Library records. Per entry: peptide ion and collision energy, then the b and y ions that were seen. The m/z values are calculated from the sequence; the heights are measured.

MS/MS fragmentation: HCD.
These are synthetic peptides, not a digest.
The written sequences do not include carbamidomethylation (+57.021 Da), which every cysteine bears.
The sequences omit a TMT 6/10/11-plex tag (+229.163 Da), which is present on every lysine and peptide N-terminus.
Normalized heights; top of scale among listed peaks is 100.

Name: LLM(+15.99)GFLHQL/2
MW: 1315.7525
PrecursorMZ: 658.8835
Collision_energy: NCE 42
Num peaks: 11
132.102 17 y1
260.160 20 y2
343.254 100 b1
397.219 42 y3
456.338 88 b2
510.303 3 y4
529.307 3 b7++
603.374 25 b3
660.395 70 b4
807.464 78 b5
920.548 33 b6

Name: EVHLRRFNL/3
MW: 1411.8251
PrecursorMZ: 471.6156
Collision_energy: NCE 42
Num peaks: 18
132.102 8 y1
246.145 2 y2
298.174 23 b3++
353.211 4 y5++
354.716 2 b4++
359.213 100 b1
409.753 1 y6++
432.766 10 b5++
458.281 92 b2
478.283 2 y7++
510.817 2 b6++
527.817 10 y8++
549.314 6 y4
584.351 5 b7++
595.340 24 b3
705.415 1 y5
708.424 4 b4
864.525 1 b5

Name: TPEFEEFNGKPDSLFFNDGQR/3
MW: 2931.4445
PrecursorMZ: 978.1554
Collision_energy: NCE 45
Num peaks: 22
175.119 48 y1
238.117 2 y4++
295.138 4 y5++
303.178 4 y2
331.218 38 b1
360.199 100 y3
475.226 9 y4
542.265 2 y9++
557.313 17 b3
589.269 4 y5
704.382 8 b4
736.337 5 y6
819.432 1 b10++
833.424 8 b5
855.444 1 y13++
883.406 4 y7
962.467 6 b6
996.490 2 y8
1083.522 15 y9
1109.535 1 b7
1280.600 2 b9
1295.601 4 y11

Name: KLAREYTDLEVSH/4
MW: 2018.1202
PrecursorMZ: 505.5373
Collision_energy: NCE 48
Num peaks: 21
156.077 100 y1
243.109 21 y2
294.218 5 b1++
309.888 3 b4+++
342.177 1 y3
350.760 5 b2++
352.903 3 b5+++
386.278 8 b3++
407.257 1 b6+++
440.940 4 b7+++
464.329 3 b4++
479.282 50 b8+++
516.977 2 b9+++
528.850 2 b5++
587.428 3 b1
610.382 1 b6++
660.906 4 b7++
700.512 1 b2
718.419 37 b8++
771.549 1 b3
774.961 2 b9++